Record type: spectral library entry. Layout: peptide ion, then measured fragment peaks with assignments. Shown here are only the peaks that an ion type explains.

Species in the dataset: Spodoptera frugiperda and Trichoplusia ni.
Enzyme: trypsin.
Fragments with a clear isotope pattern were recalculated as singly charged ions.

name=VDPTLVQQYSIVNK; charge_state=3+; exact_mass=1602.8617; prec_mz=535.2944
m/e	Relative intensity	Ion
129.103	21	y1-H2O
136.076	46	Y immonium
181.098	26	PT-H2O internal
187.108	35	a2
199.108	21	PT internal
215.103	42	b2
228.134	16	VQ internal
261.156	56	y2
294.181	33	PTL-H2O internal
312.192	40	PTL internal
360.225	58	y3
395.193	17	b4-H2O
411.263	41	PTLV internal
473.308	24	y4
508.278	28	b5-H2O
526.290	60	b5
539.316	19	PTLVQ internal
560.342	100	y5
625.353	32	b6
723.404	96	y6
834.438	34	y7-NH3
851.463	45	y7
962.493	30	y8-NH3
979.529	36	y8
1191.671	16	y10
1389.777	16	y12
END
Assignment confidence: high, 99%

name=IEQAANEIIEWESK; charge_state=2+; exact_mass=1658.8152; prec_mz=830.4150
m/e	Relative intensity	Ion
200.103	17	QA internal
215.139	49	a2
234.145	44	y2
240.098	22	EQ-H2O internal
243.134	49	b2
244.093	13	NE internal
258.109	18	EQ internal
311.135	25	EQA-H2O internal
315.129	21	ANE internal
329.145	11	EQA internal
345.177	27	y3-H2O
357.180	16	NEI internal
363.187	29	y3
371.193	50	b3
428.216	16	ANEI internal
442.229	19	b4
470.260	10	NEII internal
549.268	80	y4
558.255	10	IEWE internal
610.283	18	b6-NH3
660.299	20	y5-H2O
678.310	90	y5
791.395	96	y6
852.414	12	b8-NH3
904.479	61	y7
1015.513	10	y8-H2O
1033.521	41	y8
1130.541	10	y9-NH3
1147.565	87	y9
1218.601	100	y10
1271.624	11	y11-H2O
1289.639	93	y11
1399.688	42	y12-H2O
1400.670	28	y12-NH3
1417.698	27	y12
END
Assignment confidence: high, 99%

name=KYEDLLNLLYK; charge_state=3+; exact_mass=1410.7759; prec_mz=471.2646
m/e	Relative intensity	Ion
129.102	27	y1-H2O
130.086	9	y1-NH3
136.075	28	Y immonium
147.112	32	y1
200.141	26	LN-CO internal
228.135	41	LN internal
292.165	8	b2
310.176	81	y2
341.218	45	LLN internal
408.140	9	YED internal
421.209	20	b3
423.260	58	y3
518.223	17	b4-H2O
536.235	83	b4
536.340	31	y4
621.322	27	a5
633.362	46	y5-NH3
649.319	100	b5
650.384	74	y5
746.434	15	y6-NH3
762.398	17	b6
763.465	7	y6
END
Assignment confidence: high, 99%

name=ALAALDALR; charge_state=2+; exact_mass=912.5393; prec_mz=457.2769
m/e	Relative intensity	Ion
143.082	2	AA internal
157.134	49	a2
175.119	9	y1
185.129	33	b2
256.165	12	b3
300.155	3	ALD internal
359.240	13	y3
371.192	2	AALD internal
474.266	16	y4
587.351	27	y5
658.391	40	y6
729.426	100	y7
END
Assignment confidence: high, 99%

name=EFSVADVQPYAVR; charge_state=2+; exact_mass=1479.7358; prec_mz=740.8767
m/e	Relative intensity	Ion
120.081	4	F immonium
159.113	7	SV-CO internal
175.119	6	y1
187.108	5	SV internal
249.124	22	a2
258.143	2	SVA internal
259.108	10	b2-H2O
274.189	2	y2
277.118	10	b2
286.140	3	VAD internal
332.160	2	PYA internal
345.226	3	y3
346.140	22	b3-H2O
364.151	7	b3
373.173	4	SVAD internal
445.210	9	b4-H2O
516.243	6	b5-H2O
534.253	4	b5
588.315	6	y5-NH3
605.341	47	y5
716.377	6	y6-NH3
733.400	29	y6
832.469	39	y7
947.496	56	y8
1018.533	100	y9
1117.601	20	y10
1204.635	39	y11
END
Assignment confidence: high, 99%

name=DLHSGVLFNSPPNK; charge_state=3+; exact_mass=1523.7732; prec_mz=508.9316
m/e	Relative intensity	Ion
120.081	74	F immonium
358.211	26	y3
366.177	13	b3
455.263	86	y4
492.224	13	b5-H2O
542.298	34	y5
581.306	17	a6
609.298	100	b6
638.324	7	y6-H2O
639.314	22	y6-NH3
656.340	43	y6
704.372	15	b7-H2O
722.386	72	b7
786.384	17	y7-NH3
803.408	22	y7
869.455	6	b8
END
Assignment confidence: high, 99%